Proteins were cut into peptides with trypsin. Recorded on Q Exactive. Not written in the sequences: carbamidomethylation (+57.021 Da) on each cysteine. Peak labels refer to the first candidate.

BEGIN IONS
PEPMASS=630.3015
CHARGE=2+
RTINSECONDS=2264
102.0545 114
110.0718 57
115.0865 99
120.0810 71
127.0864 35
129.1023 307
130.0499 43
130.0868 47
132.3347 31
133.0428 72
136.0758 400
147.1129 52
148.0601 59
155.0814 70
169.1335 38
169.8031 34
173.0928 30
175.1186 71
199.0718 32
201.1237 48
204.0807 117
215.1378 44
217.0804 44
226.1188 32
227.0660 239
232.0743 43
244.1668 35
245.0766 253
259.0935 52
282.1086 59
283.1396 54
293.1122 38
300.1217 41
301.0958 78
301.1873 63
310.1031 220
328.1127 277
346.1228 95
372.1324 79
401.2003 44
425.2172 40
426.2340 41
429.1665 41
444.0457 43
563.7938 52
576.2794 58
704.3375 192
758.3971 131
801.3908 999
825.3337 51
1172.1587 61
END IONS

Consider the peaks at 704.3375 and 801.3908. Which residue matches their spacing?
The observed gap, 97.0533, agrees with the residue mass of proline (P), 97.0528.

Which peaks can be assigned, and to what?
y9 (801.3908) | y1-H2O (129.1023) | b3-H2O (328.1127) | b2 (245.0766) | b2-H2O (227.0660) | y8 (704.3375) | a1 (102.0545) | b3 (346.1228) | int(PG) (155.0814) | y3 (301.1873) | y6 (576.2794) | int(PGAG) (283.1396) | y1 (147.1129) | y1-NH3 (130.0868) | int(TI) (215.1378) | y9++ (401.2003) | a2 (217.0804) | y2 (244.1668) | int(PG-CO) (127.0864) | int(PGA) (226.1188)

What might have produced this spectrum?
EDTIPGAGSMGPK (prob. 99%)

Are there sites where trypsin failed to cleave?
It has none.

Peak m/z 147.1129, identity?
Peak m/z 147.1129 -> y1: the last residue (K), charge 1+.

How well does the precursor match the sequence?
The deviation from the calculated m/z of 630.3005 is +1.7 ppm.